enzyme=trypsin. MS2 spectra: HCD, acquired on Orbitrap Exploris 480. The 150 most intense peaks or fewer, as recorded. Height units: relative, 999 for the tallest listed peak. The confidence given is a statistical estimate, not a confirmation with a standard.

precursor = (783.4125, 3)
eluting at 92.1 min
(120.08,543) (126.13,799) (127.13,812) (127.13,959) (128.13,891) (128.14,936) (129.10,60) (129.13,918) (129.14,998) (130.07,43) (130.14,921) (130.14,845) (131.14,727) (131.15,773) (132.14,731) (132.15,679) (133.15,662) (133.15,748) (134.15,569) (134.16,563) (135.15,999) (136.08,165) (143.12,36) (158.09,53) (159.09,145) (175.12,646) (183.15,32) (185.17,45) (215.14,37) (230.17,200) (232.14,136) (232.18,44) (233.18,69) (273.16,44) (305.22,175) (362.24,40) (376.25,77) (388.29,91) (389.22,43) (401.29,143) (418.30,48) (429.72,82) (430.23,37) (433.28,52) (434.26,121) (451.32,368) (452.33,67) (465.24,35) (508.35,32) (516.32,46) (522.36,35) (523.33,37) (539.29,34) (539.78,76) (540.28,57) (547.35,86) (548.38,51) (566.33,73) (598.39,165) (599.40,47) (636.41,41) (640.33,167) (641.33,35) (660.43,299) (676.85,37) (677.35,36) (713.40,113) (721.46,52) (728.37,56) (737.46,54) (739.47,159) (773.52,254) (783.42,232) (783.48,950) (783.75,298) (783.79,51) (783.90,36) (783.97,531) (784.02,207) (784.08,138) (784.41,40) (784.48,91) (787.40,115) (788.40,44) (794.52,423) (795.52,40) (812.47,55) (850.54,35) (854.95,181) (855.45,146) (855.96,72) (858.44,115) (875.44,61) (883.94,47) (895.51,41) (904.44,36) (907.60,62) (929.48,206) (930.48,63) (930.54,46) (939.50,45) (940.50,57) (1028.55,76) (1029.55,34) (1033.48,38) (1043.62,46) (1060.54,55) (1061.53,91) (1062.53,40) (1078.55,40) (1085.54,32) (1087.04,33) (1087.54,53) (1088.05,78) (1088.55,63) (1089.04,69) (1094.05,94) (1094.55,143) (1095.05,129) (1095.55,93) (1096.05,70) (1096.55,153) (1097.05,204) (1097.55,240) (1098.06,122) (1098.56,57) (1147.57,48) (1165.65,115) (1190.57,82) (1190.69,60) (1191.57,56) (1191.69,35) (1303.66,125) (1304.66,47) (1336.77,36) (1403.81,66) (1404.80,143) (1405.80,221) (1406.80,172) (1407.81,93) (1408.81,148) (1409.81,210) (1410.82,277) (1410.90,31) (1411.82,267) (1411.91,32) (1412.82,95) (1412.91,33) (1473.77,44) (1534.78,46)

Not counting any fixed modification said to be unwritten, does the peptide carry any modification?
Yes. Reportable: a TMTpro tag on the N-terminus.

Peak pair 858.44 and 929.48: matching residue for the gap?
Gap of 71.04 observed, consistent with residue mass 71.04 for alanine (A).

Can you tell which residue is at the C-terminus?
R (arginine).

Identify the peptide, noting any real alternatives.
#1 [+304.2071]-GYDFAAVLEWFAERVDR (99%)

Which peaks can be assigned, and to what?
tag reporter = 135.15, tag reporter = 129.14, tag reporter = 127.13, tag reporter = 128.14, tag reporter = 130.14, tag reporter = 129.13, tag reporter = 128.13, tag reporter = 130.14, tag reporter = 127.13, tag reporter = 126.13, tag reporter = 131.15, tag reporter = 133.15, tag reporter = 132.14, tag reporter = 131.14, tag reporter = 132.15, tag reporter = 133.15, y1 = 175.12, tag reporter = 134.15, tag reporter = 134.16, F immonium = 120.08, b6 = 929.48, y14^2 = 854.95, cleaved tag = 305.22, b3 = 640.33, Y immonium = 136.08, y14^2+i = 855.45, W immonium = 159.09, y10-NH3 = 1303.66, b5 = 858.44, b4 = 787.40, y8-NH3 = 1061.53, y9-NH3 = 1190.57, y8^2 = 539.78, b7 = 1028.55, y14^2+2i = 855.96, b6+i = 930.48, y7-NH3 = 875.44, y8^2+i = 540.28, y6-NH3 = 728.37, y9-NH3+i = 1191.57, y8-H2O = 1060.54, y1-NH3 = 158.09, y10-NH3+i = 1304.66, b4+i = 788.40, y4^2 = 273.16, y12-NH3 = 1473.77, y3 = 389.22, b1 = 362.24, y8-NH3+i = 1062.53, y8 = 1078.55, b3+i = 641.33, b7+i = 1029.55
Likely interfering peptide: [+304.2071]-EILIPVFK[+304.2071] (2+, m/z 784.02): y1 = 451.32, b2 = 547.35, y2 = 598.39, b3 = 660.43, b4 = 773.52, y4 = 794.52, y5 = 907.60